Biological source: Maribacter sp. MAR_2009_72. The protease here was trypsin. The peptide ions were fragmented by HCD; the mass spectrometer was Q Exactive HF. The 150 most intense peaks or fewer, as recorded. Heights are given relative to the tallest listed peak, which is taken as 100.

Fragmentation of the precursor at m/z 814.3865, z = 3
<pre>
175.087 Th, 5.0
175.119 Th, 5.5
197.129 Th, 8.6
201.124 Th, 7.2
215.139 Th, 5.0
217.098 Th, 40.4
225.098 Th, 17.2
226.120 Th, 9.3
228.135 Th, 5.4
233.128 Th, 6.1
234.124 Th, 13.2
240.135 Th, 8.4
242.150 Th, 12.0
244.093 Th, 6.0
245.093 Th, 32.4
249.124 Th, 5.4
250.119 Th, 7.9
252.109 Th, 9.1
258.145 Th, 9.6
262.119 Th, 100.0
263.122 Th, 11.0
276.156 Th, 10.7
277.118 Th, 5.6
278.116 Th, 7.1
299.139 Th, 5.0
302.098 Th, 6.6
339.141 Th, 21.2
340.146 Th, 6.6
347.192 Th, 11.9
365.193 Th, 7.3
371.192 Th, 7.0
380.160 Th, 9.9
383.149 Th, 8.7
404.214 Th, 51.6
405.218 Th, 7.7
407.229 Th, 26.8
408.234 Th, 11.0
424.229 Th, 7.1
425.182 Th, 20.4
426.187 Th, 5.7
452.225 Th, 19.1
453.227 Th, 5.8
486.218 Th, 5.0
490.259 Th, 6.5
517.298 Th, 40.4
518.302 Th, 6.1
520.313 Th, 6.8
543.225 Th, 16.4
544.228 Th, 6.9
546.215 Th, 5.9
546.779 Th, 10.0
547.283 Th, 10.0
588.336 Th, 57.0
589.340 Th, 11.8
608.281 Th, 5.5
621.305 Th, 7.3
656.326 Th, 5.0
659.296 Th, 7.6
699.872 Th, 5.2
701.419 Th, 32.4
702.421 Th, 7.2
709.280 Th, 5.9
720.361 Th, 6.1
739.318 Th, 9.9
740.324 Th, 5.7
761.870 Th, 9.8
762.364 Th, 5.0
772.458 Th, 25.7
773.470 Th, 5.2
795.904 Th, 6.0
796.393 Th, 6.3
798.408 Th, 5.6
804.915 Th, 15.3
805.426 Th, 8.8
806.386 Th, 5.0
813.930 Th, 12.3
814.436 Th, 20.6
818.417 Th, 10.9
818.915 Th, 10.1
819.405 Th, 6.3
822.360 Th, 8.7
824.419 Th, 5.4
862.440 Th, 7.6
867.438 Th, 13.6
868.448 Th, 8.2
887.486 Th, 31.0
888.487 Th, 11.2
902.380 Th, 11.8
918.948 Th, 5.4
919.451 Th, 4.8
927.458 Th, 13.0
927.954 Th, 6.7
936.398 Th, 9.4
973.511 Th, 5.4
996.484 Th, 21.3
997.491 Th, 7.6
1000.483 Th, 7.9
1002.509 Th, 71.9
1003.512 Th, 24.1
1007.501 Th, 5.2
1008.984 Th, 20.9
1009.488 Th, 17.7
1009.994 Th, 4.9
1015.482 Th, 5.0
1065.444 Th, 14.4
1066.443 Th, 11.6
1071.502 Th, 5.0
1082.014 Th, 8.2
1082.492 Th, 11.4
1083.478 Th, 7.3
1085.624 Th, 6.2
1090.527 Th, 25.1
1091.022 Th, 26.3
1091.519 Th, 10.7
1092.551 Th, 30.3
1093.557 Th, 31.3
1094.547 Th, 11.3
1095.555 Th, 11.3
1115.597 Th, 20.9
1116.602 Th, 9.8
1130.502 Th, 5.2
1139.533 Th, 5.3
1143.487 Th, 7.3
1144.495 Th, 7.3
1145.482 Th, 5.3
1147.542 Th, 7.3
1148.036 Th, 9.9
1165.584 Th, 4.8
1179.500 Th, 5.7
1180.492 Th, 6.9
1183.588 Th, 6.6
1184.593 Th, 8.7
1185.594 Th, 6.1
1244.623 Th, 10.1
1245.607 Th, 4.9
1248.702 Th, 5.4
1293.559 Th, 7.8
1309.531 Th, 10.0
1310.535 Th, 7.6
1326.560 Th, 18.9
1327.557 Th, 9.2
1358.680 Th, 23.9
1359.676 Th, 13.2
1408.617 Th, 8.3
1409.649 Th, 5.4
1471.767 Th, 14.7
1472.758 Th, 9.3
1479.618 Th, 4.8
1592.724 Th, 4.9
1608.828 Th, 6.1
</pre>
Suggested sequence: FNYYMNHLNEIDDALALGAEK - 99%
Elemental formula: C109H161N27O35S; Theoretical neutral mass: 2440.1369 Da; Mass error: +0.3 ppm; Bond coverage: 17 of 20; Measured neutral mass: 2440.138 Da
Fragment annotation: internal LN = 228.135, a2 = 234.124, internal ALG = 242.150, internal NE = 244.093, b2-NH3 = 245.093, internal NY-CO = 250.119, internal NH = 252.109, y2-H2O = 258.145, b2 = 262.119, b2 iso1 = 263.122, y2 = 276.156, internal NY = 278.116, internal DDA = 302.098, y3 = 347.192, internal NHL = 365.193, internal DALA = 371.192, internal MNH = 383.149, y4 = 404.214, y4 iso1 = 405.218, b3 = 425.182, b3 iso1 = 426.187, y5 = 517.298, y5 iso1 = 518.302, internal YMNH = 546.215, y6 = 588.336, y6 iso1 = 589.340, y7 = 701.419, y7 iso1 = 702.421, y8 = 772.458, y15-H2O^2 = 795.904, y15^2 = 804.915, y9 = 887.486, y9 iso1 = 888.487, y17-NH3^2 = 918.948, y17-NH3^2 iso1 = 919.451, y17^2 = 927.458, y17^2 iso1 = 927.954, y18-NH3^2 = 1000.483, y10 = 1002.509, y10 iso1 = 1003.512, y18^2 = 1008.984, y18^2 iso1 = 1009.488, y18^2 iso2 = 1009.994, y19-NH3^2 = 1082.014, b8 = 1083.478, y19^2 = 1090.527, y19^2 iso1 = 1091.022, y19^2 iso2 = 1091.519, y11 = 1115.597, y11 iso1 = 1116.602, y20^2 = 1147.542, y20^2 iso1 = 1148.036, b9-H2O = 1179.500, b9-NH3 = 1180.492, b10-NH3 = 1309.531, b10-NH3 iso1 = 1310.535, b10 = 1326.560, b10 iso1 = 1327.557, y13 = 1358.680, y13 iso1 = 1359.676, y14 = 1471.767, y15 = 1608.828